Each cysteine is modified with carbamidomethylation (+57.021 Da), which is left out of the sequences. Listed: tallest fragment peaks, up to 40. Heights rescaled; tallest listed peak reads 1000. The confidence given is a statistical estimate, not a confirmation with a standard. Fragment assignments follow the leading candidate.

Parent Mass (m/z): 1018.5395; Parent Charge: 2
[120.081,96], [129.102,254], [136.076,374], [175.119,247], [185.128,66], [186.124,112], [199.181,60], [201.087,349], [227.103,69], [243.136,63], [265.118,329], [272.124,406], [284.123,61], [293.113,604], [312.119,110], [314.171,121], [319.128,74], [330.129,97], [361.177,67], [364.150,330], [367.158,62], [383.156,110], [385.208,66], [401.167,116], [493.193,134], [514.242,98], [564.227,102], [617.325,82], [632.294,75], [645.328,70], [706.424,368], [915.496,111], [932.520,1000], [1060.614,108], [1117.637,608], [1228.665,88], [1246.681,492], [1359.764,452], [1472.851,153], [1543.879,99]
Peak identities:
175.119: y1
706.424: y6
932.520: y8
1060.614: y9
1117.637: y10
1246.681: y11
1359.764: y12
1472.851: y13
1543.879: y14
293.113: b2
364.150: b3
493.193: b4
564.227: b5
915.496: y8-NH3
1228.665: y11-H2O
265.118: a2
185.128: int AL
186.124: int GK
201.087: int EA
227.103: int PE
243.136: int LE
272.124: int AEA
284.123: int PEG
312.119: int EAE-H2O
314.171: int EAL
330.129: int EAE
385.208: int AEAL
401.167: int EAEA
645.328: int PEGTFL
120.081: imm(F)
136.076: imm(Y)
What it could be: {"YEAEALLEGKPEGTFLLR": 0.99}
Modifications: none
Calculated mass: 2035.0626 Da
Share of listed intensity explained: 89%
Bonds covered: 11 of 17
Order not shown by the fragments: Y1-E2, P11-E12, G13-L17

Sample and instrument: Recorded for this sample: run type: standard. Spectra were acquired by HCD fragmentation. These are synthetic peptides, not a digest.